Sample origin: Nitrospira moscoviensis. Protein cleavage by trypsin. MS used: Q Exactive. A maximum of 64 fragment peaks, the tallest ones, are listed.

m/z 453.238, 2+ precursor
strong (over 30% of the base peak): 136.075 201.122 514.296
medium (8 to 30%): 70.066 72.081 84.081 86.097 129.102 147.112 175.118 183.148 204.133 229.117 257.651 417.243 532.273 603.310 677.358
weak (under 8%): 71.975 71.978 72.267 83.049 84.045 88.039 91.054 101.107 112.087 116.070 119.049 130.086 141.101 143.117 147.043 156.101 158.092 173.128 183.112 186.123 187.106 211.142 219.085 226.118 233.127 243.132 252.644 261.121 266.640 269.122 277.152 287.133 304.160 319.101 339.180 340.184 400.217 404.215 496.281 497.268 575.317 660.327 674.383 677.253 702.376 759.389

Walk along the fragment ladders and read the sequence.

Taking the precursor at m/z 453.238 with its charge of 2+, we get a neutral mass of 904.461 Da.

y series read C-terminus first; origin at water plus a proton (19.018):
y1 175.118: +156.100 = R
y2 304.160: +129.042 = E
y3 417.243: +113.083 = L/I
y4 514.296: +97.053 = P
y5 677.358: +163.062 = Y
MH+ - last y ion: 228.11 = perhaps D + L/I, or E + V, or M + P (order unknown)

These singly charged ions give only part of the sequence: <gap 228.11>YPLER. L = Leu or Ile.

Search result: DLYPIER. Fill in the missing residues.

228.11 Da is DL, whose residues add up to 228.111.
Peptide mass: 904.465 Da (calculated).

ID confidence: firm, 99%
Fragment ions: {"175.118": "y(1)", "304.160": "y(2)", "417.243": "y(3)", "514.296": "y(4)", "257.651": "y(4) 2+", "677.358": "y(5)", "339.180": "y(5) 2+", "229.117": "b(2)", "158.092": "y(1)-NH3", "287.133": "y(2)-NH3", "400.217": "y(3)-NH3", "496.281": "y(4)-H2O", "497.268": "y(4)-NH3", "660.327": "y(5)-NH3", "88.039": "a(1)", "201.122": "a(2)", "183.148": "internal PI-CO", "211.142": "internal PI", "233.127": "internal YP-CO", "243.132": "internal IE", "261.121": "internal YP", "277.152": "internal LY", "340.184": "internal PIE", "70.066": "imm P", "84.045": "imm E-H2O", "86.097": "imm L/I", "112.087": "imm R-NH3", "136.075": "imm Y"}